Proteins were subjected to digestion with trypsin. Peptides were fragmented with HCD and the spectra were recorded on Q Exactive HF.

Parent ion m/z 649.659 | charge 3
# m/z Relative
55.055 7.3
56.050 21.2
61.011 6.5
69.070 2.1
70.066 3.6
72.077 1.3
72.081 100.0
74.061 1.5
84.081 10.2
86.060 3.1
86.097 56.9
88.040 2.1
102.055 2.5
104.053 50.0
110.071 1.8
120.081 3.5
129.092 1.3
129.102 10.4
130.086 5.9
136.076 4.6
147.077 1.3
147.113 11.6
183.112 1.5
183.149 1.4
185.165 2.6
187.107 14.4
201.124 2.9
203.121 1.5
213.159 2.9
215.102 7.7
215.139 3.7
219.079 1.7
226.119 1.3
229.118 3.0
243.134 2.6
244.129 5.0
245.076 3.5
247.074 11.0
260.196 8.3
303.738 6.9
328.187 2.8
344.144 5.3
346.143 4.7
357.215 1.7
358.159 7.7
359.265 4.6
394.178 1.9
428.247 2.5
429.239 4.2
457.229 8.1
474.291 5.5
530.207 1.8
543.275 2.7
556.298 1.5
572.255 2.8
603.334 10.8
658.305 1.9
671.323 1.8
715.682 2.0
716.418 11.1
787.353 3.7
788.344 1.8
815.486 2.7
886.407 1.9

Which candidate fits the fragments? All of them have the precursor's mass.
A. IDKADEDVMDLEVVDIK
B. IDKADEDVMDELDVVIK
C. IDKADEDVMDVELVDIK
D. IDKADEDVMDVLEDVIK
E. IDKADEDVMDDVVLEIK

D, i.e. IDKADEDVMDVLEDVIK. The b and y ions that match come to 12 for A, 12 for B, 13 for C, 15 for D and 11 for E.

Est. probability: 0.99
Marked peaks: 147.113 = y1, 74.061 = y1 2+, 260.196 = y2, 359.265 = y3, 474.291 = y4, 603.334 = y5, 716.418 = y6, 815.486 = y7, 229.118 = b2, 357.215 = b3, 428.247 = b4, 543.275 = b5, 787.353 = b7, 394.178 = b7 2+, 886.407 = b8, 129.102 = y1-H2O, 130.086 = y1-NH3, 201.124 = a2, 185.165 = internal-VL-CO, 187.107 = internal-DV-CO, 213.159 = internal-VL, 215.102 = internal-DV, 215.139 = internal-LE-CO, 219.079 = internal-MD-CO, 243.134 = internal-LE, 244.129 = internal-DK, 245.076 = internal-DE, 247.074 = internal-MD, 328.187 = internal-DVL, 344.144 = internal-EDV, 346.143 = internal-DVM, 358.159 = internal-LED, 457.229 = internal-DVLE, 72.081 = imm V, 84.081 = imm K-NH3, 86.097 = imm L/I, 88.040 = imm D, 102.055 = imm E, 104.053 = imm M